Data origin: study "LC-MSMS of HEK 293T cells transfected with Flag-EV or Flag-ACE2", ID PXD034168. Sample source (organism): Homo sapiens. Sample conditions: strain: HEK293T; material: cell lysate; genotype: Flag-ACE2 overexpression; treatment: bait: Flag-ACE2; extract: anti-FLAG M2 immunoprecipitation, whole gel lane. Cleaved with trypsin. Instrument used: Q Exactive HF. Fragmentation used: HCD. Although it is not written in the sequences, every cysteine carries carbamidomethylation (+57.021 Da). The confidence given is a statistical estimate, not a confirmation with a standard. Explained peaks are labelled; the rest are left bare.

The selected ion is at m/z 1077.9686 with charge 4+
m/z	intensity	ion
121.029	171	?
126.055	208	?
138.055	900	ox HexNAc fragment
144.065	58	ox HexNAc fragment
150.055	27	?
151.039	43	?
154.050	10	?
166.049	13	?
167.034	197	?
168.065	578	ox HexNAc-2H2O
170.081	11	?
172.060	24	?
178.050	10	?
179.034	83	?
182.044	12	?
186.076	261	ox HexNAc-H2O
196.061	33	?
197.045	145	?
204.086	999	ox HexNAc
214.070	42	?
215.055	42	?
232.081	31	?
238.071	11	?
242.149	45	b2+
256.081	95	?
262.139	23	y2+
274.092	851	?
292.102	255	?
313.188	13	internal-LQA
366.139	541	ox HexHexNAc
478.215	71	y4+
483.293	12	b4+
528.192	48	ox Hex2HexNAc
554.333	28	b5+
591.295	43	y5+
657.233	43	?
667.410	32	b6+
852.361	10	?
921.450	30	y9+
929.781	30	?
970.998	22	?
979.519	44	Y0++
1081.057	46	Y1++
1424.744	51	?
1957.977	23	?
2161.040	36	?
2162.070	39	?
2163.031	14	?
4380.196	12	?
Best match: LQLQALQQNGSSVLSEDK, glycosylated (about 2351 Da of glycan, composition uncertain)
Match probability: 90%
Observed mass: 4307.845 Da